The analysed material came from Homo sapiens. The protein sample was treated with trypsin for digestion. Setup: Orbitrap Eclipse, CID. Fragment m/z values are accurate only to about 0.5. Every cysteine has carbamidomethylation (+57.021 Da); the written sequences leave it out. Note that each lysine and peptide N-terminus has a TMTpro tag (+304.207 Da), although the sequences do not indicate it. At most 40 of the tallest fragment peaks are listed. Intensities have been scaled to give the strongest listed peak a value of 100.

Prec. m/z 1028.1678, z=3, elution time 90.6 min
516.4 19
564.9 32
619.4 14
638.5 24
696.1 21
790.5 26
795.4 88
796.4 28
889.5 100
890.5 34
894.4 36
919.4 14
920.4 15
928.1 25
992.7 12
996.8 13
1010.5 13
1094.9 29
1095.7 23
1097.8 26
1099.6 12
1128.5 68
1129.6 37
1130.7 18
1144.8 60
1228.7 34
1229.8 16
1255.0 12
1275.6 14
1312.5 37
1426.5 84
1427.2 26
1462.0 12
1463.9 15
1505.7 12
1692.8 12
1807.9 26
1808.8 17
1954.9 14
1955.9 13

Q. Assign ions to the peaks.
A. 516.4 y9²⁺, 564.9 y10²⁺, 619.4 b3, 638.5 y11²⁺, 696.1 y12²⁺, 790.5 b5, 795.4 y7, 796.4 y7+i, 889.5 b6, 890.5 b6+i, 894.4 y8, 928.1 y15²⁺, 992.7 y16²⁺, 1094.9 b16²⁺, 1097.8 y18²⁺, 1099.6 b8, 1128.5 y10, 1129.6 y10+i, 1144.8 b17²⁺, 1228.7 b9, 1229.8 b9+i, 1255.0 b19²⁺, 1275.6 y11, 1312.5 b20²⁺, 1426.5 b22²⁺, 1505.7 y13, 1692.8 b12, 1807.9 b13, 1808.8 b13+i, 1954.9 b14, 1955.9 b14+i

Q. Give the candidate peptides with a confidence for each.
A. NTVGNVPLEWYDDFPHVGYDLDGR, probability 0.99

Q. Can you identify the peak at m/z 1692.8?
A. m/z 1692.8 is labelled b12, which refers to the first 12 residues (NTVGNVPLEWYD), charge 1+.

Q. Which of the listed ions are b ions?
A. b3, b5, b6, b8, b9, b12, b13, b14, b16, b17, b19, b20 and b22.

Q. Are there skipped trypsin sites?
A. Zero missed sites.